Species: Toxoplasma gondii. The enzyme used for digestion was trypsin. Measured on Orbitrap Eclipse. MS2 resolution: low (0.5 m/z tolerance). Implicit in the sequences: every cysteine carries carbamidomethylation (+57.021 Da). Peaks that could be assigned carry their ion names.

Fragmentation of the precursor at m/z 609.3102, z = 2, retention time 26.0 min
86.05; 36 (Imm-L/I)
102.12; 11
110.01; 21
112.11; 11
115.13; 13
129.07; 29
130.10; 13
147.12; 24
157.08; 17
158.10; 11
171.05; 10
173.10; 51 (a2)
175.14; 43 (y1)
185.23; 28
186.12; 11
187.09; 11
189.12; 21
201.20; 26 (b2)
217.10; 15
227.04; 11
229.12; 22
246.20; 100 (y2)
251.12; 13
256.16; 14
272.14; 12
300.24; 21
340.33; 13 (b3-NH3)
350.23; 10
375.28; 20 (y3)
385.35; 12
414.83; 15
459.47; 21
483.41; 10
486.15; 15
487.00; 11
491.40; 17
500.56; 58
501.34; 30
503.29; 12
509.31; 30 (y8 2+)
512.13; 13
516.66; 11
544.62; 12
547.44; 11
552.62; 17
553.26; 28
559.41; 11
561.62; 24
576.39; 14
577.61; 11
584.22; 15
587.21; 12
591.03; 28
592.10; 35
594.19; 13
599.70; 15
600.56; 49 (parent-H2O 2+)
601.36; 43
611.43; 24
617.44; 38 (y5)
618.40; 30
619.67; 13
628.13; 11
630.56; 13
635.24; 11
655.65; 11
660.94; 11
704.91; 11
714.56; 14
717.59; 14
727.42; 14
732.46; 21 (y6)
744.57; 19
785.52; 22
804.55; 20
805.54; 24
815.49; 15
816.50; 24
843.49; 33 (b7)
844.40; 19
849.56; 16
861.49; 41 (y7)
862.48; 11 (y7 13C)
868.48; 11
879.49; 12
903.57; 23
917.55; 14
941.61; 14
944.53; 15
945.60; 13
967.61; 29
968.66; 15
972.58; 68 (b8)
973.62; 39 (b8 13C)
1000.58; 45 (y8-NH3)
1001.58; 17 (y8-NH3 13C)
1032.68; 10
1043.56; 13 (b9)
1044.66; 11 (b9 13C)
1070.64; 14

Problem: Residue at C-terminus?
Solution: It is arginine (R).

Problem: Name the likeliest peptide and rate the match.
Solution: SLREDLEEAR
Confidence in the match: near certain

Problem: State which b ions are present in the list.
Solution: b2, b7, b8 and b9.

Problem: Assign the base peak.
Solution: That's y2 at m/z 246.20, in other words the last 2 residues (AR), charge 1+.

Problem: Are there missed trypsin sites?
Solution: The missed-cleavage count is 1, with no cut after R3.

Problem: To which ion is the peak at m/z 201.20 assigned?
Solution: That's b2 at m/z 201.20, in other words the first 2 residues (SL), charge 1+.